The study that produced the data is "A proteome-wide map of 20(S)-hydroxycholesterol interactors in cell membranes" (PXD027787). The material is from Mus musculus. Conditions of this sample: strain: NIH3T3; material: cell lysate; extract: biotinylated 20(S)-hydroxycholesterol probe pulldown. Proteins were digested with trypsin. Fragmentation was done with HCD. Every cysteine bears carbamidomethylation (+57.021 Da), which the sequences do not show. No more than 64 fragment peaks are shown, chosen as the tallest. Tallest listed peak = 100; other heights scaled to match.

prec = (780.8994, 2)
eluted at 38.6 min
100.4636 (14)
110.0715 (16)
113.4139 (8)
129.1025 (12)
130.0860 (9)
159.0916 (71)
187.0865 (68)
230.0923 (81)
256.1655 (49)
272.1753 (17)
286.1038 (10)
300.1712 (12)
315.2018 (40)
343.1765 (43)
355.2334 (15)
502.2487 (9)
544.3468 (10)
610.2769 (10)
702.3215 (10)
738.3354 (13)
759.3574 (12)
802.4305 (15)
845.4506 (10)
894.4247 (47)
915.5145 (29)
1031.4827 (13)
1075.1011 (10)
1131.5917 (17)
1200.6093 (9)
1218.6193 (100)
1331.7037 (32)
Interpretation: (carb)-WLSSEIEETKPAK
Probability correct: 0.75
Close rivals: something else, probability 0.25
What each peak is: y3 +PAK 315.2018; y5 +TK 544.3468; y7 +EE 802.4305; y8 +I 915.5145; y10 +SE 1131.5917; y11 +S 1218.6193; y12 +L 1331.7037; b1 +(carb)-W 230.0923; b2 +L 343.1765; y1-H2O 129.1025; y1-NH3 130.0860; y11-H2O 1200.6093; imm(W) 159.0916